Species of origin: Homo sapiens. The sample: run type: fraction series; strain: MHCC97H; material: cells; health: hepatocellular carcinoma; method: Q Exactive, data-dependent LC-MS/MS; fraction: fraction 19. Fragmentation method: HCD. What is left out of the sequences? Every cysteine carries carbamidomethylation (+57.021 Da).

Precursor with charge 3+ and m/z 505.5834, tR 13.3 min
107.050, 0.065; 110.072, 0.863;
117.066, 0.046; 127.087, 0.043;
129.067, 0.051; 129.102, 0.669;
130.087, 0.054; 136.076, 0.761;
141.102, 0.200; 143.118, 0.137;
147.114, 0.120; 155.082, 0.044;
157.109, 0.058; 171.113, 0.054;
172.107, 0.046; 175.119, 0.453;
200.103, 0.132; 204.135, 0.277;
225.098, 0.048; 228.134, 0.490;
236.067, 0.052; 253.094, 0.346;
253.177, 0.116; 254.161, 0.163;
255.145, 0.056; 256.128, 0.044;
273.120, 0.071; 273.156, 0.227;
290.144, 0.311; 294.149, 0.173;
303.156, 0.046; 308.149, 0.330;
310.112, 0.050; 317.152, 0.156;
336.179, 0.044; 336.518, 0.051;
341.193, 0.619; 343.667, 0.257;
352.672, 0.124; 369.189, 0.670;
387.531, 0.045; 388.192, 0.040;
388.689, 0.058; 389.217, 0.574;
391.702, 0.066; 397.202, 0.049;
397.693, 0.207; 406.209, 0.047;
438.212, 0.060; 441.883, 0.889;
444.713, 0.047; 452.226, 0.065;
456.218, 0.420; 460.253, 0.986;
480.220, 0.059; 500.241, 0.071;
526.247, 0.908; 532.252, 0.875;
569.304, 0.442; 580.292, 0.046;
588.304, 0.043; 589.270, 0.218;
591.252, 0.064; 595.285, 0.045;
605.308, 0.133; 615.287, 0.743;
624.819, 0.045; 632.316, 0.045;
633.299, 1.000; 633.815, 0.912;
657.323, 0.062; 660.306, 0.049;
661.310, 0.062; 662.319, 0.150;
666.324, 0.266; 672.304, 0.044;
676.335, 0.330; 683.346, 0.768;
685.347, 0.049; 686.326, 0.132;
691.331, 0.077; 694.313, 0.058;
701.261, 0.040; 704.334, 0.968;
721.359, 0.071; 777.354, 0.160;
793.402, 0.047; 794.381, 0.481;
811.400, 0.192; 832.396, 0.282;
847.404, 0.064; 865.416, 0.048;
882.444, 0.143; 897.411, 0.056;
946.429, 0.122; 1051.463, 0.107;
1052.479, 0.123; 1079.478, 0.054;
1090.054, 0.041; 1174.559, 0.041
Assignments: 147.114 -> y1, 204.135 -> y2, 341.193 -> y3, 456.218 -> y4, 569.304 -> y5, 683.346 -> y6, 811.400 -> y7, 406.209 -> y7^2+, 882.444 -> y8, 254.161 -> b2, 369.189 -> b3, 532.252 -> b4, 633.299 -> b5, 317.152 -> b5^2+, 704.334 -> b6, 352.672 -> b6^2+, 832.396 -> b7, 946.429 -> b8, 1174.559 -> b10, 129.102 -> y1-18, 130.087 -> y1-17, 438.212 -> y4-18, 666.324 -> y6-17, 793.402 -> y7-18, 794.381 -> y7-17, 397.202 -> y7-18^2+, 397.693 -> y7-17^2+, 865.416 -> y8-17, 615.287 -> b5-18, 308.149 -> b5-18^2+, 686.326 -> b6-18, 343.667 -> b6-18^2+, 605.308 -> a5, 172.107 -> internal AQ-28, 200.103 -> internal AQ, 225.098 -> internal DH-28, 228.134 -> internal NL, 253.094 -> internal DH, 310.112 -> internal DHG, 480.220 -> internal NLDH, 110.072 -> H immonium, 136.076 -> Y immonium
Call: RPDYTAQNLDHGK, 99%
Modified residues: none
Formula: C64H99N21O22
Precursor error: +0.7 ppm
From protein: Small ribosomal subunit protein mS34 (MRPS34, P82930)
Residues: 101-113
Species: Homo sapiens
Residues whose order the peaks leave open: R1-P2